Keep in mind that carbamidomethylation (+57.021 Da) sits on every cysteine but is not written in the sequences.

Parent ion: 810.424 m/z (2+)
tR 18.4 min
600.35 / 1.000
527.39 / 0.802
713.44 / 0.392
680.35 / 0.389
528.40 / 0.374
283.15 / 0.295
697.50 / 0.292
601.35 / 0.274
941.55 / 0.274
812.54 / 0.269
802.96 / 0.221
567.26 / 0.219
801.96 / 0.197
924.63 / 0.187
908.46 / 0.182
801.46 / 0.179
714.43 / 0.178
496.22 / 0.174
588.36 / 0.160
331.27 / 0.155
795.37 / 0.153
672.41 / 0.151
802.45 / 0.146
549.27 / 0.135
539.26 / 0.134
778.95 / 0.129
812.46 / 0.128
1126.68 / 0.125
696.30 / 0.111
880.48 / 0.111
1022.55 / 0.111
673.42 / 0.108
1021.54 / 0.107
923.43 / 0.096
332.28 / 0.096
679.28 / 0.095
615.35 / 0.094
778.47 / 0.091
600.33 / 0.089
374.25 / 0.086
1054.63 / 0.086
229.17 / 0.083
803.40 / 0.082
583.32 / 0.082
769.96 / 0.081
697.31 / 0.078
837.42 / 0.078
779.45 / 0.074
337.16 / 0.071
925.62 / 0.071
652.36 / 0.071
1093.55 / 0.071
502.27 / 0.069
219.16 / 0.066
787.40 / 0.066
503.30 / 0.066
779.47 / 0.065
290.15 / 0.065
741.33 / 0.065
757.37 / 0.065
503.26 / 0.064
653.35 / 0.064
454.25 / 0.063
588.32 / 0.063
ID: FEGTNM[Oxidation]INGLPVAIK (40%)
Peaks accounted for:
y_3 331.27
y_5 527.39
y_7 697.50
y_9 924.63
y_13²⁺ 672.41
b_5 549.27
b_6 696.30
b_8 923.43
b_10 1093.55
y_10-NH3 1054.63
b_6-NH3 679.28
parent-H2O²⁺ 801.46
y_5 iso1 528.40
y_9 iso1 925.62

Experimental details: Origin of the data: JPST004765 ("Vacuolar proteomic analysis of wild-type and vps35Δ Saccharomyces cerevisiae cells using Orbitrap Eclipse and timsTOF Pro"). Source species: Saccharomyces cerevisiae. Sample details: strain: BY4741; material: isolated vacuoles; genotype: wild type; time: stationary phase. The proteins had been digested by trypsin. Fragments were measured at unit resolution, so match them within 0.5 m/z.